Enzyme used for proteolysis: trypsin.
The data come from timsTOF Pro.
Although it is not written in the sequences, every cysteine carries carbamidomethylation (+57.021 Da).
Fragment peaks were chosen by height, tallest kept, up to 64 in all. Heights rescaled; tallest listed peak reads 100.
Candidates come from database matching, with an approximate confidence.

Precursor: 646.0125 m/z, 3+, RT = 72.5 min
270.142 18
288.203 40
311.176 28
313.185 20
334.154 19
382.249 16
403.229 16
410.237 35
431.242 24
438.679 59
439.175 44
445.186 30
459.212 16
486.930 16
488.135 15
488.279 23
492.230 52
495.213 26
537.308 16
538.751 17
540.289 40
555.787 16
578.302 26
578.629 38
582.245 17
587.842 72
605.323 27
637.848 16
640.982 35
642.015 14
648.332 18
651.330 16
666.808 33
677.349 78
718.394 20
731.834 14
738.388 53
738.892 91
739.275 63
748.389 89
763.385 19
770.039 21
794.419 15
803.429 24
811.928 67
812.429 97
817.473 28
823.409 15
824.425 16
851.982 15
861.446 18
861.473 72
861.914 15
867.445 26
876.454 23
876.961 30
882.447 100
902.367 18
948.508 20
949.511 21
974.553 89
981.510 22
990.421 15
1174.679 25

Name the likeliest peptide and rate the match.
ALEFWDSIILAHHDLR 0.99

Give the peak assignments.
- y2, 288.203
- y3, 403.229
- y7++, 431.242
- y4, 540.289
- y10++, 587.842
- y5, 677.349
- y12++, 738.388
- y12++ isotope, 738.892
- y6, 748.389
- y13++, 811.928
- y13++ isotope, 812.429
- y7, 861.473
- y14-H2O++, 867.445
- y14++, 876.454
- y14++ isotope, 876.961
- y8, 974.553
- y10, 1174.679

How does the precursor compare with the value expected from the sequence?
+7.9 ppm, based on a calculated m/z of 646.0074.

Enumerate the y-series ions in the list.
y2, y3, y4, y5, y6, y7, y8, y10, y12, y13 and y14.